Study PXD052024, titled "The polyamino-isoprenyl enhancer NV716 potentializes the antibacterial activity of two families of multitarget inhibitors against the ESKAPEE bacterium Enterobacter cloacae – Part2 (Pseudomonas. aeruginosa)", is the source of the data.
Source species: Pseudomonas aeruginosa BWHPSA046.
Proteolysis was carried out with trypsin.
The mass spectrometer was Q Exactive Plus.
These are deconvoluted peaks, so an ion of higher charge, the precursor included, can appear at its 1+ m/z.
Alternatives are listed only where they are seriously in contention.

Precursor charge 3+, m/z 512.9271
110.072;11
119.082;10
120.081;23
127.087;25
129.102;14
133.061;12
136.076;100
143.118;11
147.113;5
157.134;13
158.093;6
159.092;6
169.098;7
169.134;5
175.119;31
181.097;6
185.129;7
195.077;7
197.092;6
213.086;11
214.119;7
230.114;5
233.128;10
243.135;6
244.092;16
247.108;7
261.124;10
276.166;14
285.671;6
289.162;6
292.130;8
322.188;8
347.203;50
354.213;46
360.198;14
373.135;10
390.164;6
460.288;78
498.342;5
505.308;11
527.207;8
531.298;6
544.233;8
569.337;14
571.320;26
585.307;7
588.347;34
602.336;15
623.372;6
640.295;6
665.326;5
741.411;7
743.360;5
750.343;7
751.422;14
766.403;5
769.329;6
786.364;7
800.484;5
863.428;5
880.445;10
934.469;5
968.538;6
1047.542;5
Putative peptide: DQEK[Carbamyl]LEYQLATR [good, 90%]
Intensity explained: 53%; Backbone bonds with an ion: 10 of 11; Protein match: Transaldolase (tal, Q9I047); Location: 295-306; Order not shown by the fragments: D1-Q2
Labelled peaks: immonium Y at 136.08 | LA-CO internal at 157.13 | y1-NH3 at 158.09 | y1 at 175.12 | LA internal at 185.13 | LE internal at 243.14 | b2 at 244.09 | y2 at 276.17 | y5-H2O++ at 285.67 | YQ internal at 292.13 | y3 at 347.20 | b3 at 373.14 | y4 at 460.29 | b4-NH3 at 527.21 | b4 at 544.23 | y5-NH3 at 571.32 | y5 at 588.35 | b5-NH3 at 640.30 | b6-NH3 at 769.33 | b6 at 786.36 | y7-NH3 at 863.43 | y7 at 880.45